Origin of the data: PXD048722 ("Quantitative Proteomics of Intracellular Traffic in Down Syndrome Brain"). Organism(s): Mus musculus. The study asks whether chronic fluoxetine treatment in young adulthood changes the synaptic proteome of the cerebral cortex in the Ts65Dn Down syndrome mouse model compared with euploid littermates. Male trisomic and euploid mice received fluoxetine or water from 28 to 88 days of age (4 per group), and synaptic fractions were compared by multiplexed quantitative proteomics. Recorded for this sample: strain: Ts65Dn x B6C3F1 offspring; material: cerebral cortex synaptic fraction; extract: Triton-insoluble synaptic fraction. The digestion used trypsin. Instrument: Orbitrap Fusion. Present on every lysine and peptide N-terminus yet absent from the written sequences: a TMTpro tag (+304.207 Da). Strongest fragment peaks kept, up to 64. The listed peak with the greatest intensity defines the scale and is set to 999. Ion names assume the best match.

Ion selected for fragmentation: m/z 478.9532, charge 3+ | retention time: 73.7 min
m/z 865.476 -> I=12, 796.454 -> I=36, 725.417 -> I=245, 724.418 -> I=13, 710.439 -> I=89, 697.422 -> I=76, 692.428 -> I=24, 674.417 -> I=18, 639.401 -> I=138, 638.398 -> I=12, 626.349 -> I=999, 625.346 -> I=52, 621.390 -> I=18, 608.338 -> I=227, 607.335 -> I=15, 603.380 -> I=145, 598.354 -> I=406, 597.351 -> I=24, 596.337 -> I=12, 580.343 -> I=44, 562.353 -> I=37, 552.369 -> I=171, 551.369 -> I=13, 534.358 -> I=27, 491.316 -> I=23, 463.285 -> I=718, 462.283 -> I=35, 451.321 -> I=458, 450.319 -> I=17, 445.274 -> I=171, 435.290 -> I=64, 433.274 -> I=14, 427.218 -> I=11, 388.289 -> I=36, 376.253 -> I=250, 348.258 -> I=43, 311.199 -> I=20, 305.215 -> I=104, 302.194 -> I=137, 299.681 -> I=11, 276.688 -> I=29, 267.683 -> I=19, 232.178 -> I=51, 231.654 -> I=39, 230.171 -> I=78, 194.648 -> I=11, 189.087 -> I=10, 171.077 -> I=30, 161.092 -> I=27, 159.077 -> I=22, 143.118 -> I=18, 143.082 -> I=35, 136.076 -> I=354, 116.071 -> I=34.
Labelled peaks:
451.321	y1
552.369	y2
276.688	y2^2+
639.401	y3
710.439	y4
376.253	b1
463.285	b2
626.349	b3
725.417	b4
796.454	b5
534.358	y2-18
267.683	y2-18^2+
621.390	y3-18
311.199	y3-18^2+
692.428	y4-18
445.274	b2-18
608.338	b3-18
865.476	b6-18
348.258	a1
435.290	a2
598.354	a3
697.422	a4
159.077	internal-AS
161.092	internal-ST-28
171.077	internal-ST-18
189.087	internal-ST
136.076	Imm-Y
305.215	intact tag
First choice: ASYVASTK
Estimated confidence: 0.99
Chemical formula: C52[13C]14H109N11[15N]4O19
Calculated mass: 1433.8375 Da
Share of listed intensity explained: 84%
Precursor neutral mass: 1433.838 Da
Order not shown by the fragments: none